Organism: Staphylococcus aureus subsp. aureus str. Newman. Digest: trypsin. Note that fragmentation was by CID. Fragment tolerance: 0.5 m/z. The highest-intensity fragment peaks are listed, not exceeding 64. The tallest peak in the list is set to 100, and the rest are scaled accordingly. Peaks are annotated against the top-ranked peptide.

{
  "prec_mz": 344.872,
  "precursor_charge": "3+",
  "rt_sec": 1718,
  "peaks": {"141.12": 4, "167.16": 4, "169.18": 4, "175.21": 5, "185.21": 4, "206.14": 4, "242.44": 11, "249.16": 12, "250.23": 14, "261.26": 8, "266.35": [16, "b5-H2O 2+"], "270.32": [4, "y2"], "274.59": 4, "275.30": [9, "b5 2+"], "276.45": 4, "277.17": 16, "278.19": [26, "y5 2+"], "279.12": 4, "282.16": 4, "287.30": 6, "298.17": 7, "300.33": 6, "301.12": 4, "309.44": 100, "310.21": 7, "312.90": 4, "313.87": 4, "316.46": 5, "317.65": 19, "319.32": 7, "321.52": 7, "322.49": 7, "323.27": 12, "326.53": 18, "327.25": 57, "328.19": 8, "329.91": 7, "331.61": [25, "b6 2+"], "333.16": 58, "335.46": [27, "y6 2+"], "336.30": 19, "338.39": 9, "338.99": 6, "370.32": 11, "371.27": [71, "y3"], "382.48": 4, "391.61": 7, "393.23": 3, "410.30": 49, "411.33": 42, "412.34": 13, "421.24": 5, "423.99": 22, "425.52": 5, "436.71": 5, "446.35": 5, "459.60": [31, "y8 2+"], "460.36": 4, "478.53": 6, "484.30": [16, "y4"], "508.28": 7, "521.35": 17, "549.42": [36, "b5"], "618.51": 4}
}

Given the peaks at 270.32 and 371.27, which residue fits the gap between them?
The gap amounts to 100.95; the matching residue is threonine (T) at residue mass 101.05.

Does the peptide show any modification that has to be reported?
Yes, report a heavy SILAC label on K2 and a heavy SILAC label on K9.

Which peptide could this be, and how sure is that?
* NK[Label:13C(6)15N(2)]LNALTDK[Label:13C(6)15N(2)] (high)

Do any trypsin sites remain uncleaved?
It has none.

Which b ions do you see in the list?
b5 and b6.

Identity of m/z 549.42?
m/z 549.42, ion b5, the first 5 residues (NKLNA), charge 1+.

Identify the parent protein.
Small ribosomal subunit protein uS3 (rpsC, A6QJ86), residues 88 to 96.